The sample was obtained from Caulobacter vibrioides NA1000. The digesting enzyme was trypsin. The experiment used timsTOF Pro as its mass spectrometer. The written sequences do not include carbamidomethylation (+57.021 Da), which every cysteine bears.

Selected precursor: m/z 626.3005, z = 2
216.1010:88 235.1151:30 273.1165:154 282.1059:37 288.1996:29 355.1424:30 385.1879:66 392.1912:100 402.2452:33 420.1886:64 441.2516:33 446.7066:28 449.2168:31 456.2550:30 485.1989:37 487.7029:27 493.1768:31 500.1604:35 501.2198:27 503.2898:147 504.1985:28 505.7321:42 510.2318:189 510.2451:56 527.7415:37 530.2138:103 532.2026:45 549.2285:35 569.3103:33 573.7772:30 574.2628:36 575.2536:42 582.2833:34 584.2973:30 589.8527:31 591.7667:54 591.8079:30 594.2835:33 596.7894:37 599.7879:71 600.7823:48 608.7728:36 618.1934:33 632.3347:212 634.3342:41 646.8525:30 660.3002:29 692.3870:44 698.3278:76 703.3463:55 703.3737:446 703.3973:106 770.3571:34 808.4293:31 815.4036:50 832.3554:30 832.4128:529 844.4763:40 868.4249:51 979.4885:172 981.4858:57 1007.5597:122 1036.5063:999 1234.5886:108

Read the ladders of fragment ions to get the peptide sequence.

Charge 2+ and m/z 626.3005 put the neutral mass of the precursor at 1250.586 Da.

y series (read from the C-terminus; start 19.018, water plus a proton):
y2 288.1996: +269.1818 = a gap consistent with L/I + R
y3 402.2452: +114.0456 = N
y4 503.2898: +101.0446 = T
y5 632.3347: +129.0449 = E
y6 703.3737: +71.0390 = A
y7 832.4128: +129.0391 = E
y8 979.4885: +147.0757 = F
y9 1036.5063: +57.0178 = G
From the last y ion up to MH+: 215.09 = a gap consistent with N + T, or Q + S

Stepping through the b ions from the N-terminus, beginning from a proton (1.007):
b2 216.1010: +215.0937 = a gap consistent with N + T, or Q + S
b3 273.1165: +57.0155 = G
b4 420.1886: +147.0721 = F
b5 549.2285: +129.0399 = E

These singly charged ions give only part of the sequence: [215.0937 Da]GFEAETN[269.1818 Da].

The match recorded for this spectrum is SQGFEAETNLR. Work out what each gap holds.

215.0937 = SQ (calculated 215.091)
269.1818 = LR (calculated 269.185)
Total: 1250.589 Da calculated, 1250.586 Da from the precursor.

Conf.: very high
Explained peaks:
b2	216.1010
b3	273.1165
y2	288.1996
a4	392.1912
y3	402.2452
b4	420.1886
y4	503.2898
y9-NH3++	510.2451
b5-NH3	532.2026
b5	549.2285
y10-H2O++	573.7772
y10-NH3++	574.2628
y5	632.3347
y6	703.3737
y7-NH3	815.4036
b8-H2O	832.3554
y7	832.4128
y8	979.4885
y9	1036.5063